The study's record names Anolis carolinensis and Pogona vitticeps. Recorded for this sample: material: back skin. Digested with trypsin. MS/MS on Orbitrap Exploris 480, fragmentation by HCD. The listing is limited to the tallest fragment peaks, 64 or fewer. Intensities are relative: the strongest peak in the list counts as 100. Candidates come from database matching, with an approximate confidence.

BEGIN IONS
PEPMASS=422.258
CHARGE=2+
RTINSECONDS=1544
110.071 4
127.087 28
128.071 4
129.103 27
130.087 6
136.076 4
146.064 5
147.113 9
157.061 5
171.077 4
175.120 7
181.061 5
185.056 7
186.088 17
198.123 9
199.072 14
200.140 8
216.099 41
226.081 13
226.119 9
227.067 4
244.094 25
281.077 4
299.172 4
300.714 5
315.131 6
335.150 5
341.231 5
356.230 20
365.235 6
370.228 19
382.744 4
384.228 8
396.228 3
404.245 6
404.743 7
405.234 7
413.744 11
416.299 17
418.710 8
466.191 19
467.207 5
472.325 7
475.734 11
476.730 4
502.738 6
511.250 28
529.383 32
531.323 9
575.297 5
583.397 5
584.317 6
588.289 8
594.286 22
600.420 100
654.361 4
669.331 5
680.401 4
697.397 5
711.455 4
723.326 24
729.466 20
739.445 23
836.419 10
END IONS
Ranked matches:
- NEALRLK: highly likely
Matched intensity: 48% | Backbone bonds with an ion: 6 of 6
Assignments: 600.420 y5, 216.099 a2, 529.383 y4, 129.103 y1-H2O, 244.094 b2, 356.230 y6-H2O^2, 729.466 y6, 416.299 y3, 226.081 b2-H2O, 413.744 precursor-NH3^2, 147.113 y1, 584.317 b5, 130.087 y1-NH3, 315.131 b3, 365.235 y6^2, 300.714 y5^2, 583.397 y5-NH3, 697.397 b6, 341.231 internal-ALR, 711.455 y6-H2O, 227.067 b2-NH3